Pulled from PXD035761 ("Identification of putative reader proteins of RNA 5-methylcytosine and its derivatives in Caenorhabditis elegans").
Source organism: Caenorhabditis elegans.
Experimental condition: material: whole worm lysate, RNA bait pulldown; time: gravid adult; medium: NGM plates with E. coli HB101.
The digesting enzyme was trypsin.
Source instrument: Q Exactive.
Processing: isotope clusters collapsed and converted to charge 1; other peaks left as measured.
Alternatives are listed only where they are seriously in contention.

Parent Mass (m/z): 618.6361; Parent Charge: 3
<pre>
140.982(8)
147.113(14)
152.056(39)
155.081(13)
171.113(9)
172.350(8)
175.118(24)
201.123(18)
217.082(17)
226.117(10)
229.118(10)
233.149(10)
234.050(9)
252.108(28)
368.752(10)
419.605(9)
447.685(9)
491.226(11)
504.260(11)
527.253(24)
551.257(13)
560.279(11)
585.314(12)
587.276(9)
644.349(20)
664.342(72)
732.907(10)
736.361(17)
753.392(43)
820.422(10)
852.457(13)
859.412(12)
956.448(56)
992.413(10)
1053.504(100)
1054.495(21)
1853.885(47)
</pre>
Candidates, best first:
  HNIDAIHPGYGFLS(fo)ER (prob. 35%)
  something unlisted (prob. 65%)
Assigned peaks:
<pre>
140.982(8) unassigned
147.113(14) unassigned
152.056(39) unassigned
155.081(13) internal PG
171.113(9) unassigned
172.350(8) unassigned
175.118(24) y1
201.123(18) internal ID-CO
217.082(17) unassigned
226.117(10) unassigned
229.118(10) internal ID
233.149(10) unassigned
234.050(9) unassigned
252.108(28) b2
368.752(10) unassigned
419.605(9) unassigned
447.685(9) unassigned
491.226(11) unassigned
504.260(11) unassigned
527.253(24) y9 2+
551.257(13) b5
560.279(11) unassigned
585.314(12) unassigned
587.276(9) unassigned
644.349(20) unassigned
664.342(72) b6
732.907(10) unassigned
736.361(17) y6
753.392(43) unassigned
820.422(10) unassigned
852.457(13) unassigned
859.412(12) unassigned
956.448(56) y8
992.413(10) unassigned
1053.504(100) y9
1054.495(21) unassigned
1853.885(47) precursor
</pre>